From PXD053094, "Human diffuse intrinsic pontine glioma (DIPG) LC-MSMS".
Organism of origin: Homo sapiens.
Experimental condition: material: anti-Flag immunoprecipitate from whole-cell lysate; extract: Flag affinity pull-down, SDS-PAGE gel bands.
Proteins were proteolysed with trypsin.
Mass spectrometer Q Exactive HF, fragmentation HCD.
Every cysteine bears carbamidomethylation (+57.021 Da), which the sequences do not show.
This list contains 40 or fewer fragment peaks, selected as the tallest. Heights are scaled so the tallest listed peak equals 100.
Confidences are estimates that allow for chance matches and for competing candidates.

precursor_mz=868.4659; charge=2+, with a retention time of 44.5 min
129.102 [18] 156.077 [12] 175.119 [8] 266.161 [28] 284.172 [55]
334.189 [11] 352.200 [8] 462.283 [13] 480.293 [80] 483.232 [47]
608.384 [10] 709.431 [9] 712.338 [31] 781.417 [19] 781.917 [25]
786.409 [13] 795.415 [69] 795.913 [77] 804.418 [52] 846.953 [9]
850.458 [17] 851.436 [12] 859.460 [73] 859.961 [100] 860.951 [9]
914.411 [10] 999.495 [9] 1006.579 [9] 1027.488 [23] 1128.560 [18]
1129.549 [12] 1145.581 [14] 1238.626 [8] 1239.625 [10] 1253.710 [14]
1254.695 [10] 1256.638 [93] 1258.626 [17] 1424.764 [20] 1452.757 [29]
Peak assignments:
m/z 284.172: y(2)
m/z 480.293: y(4)
m/z 608.384: y(5)
m/z 709.431: y(6)
m/z 1253.710: y(10)
m/z 483.232: b(4)
m/z 712.338: b(6)
m/z 914.411: b(7)
m/z 1027.488: b(8)
m/z 1256.638: b(10)
m/z 1452.757: b(12)
m/z 795.415: b(13)^2+
m/z 129.102: y(1)-H2O
m/z 266.161: y(2)-H2O
m/z 462.283: y(4)-H2O
m/z 1006.579: y(8)-H2O
m/z 781.417: y(13)-H2O^2+
m/z 1238.626: b(10)-H2O
m/z 1239.625: b(10)-NH3
m/z 786.409: b(13)-H2O^2+
m/z 999.495: a(8)
m/z 1424.764: a(12)
m/z 859.460: precursor-H2O^2+
m/z 859.961: precursor-NH3^2+
m/z 334.189: internal-PVH
m/z 781.917: y(13)-H2O^2+ M+1
m/z 795.913: b(13)^2+ M+1
Call: RNPDTQW(+15.99)ITKPVHK 90%
Modifications: oxidation on W7; Backbone bonds with an ion: 8 of 13